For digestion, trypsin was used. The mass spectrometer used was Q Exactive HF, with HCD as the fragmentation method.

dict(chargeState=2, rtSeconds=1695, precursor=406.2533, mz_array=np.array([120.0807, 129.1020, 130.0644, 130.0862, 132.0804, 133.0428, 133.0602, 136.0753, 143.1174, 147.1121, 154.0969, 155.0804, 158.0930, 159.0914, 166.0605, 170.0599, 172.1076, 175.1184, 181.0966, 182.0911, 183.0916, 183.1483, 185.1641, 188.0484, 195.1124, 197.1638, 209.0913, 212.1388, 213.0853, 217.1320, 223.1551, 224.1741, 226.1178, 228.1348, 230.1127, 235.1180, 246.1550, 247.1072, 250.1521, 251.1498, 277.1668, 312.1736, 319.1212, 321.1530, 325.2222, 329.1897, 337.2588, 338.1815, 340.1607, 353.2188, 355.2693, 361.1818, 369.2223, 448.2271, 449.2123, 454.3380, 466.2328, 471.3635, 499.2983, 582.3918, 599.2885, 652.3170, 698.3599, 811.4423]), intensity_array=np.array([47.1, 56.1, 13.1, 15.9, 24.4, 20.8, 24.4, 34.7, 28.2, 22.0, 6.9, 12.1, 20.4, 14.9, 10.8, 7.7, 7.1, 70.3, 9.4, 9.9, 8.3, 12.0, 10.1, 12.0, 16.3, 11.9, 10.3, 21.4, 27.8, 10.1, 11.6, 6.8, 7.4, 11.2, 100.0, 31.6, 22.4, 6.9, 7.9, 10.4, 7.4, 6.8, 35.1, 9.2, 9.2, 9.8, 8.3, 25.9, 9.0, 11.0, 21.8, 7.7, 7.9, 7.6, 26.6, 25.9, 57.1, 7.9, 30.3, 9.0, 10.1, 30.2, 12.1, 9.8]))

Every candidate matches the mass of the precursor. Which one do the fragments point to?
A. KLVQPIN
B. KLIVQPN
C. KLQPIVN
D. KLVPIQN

Answer: B, KLIVQPN. Ion matches (b and y): 1 for A, 5 for B, 1 for C and 1 for D.

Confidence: 0.90
Marked peaks: 133.0602 (y(1)), 230.1127 (y(2)), 355.2693 (b(3)), 454.3380 (b(4)), 582.3918 (b(5)), 213.0853 (y(2)-NH3), 340.1607 (y(3)-H2O), 224.1741 (b(2)-H2O), 337.2588 (b(3)-H2O)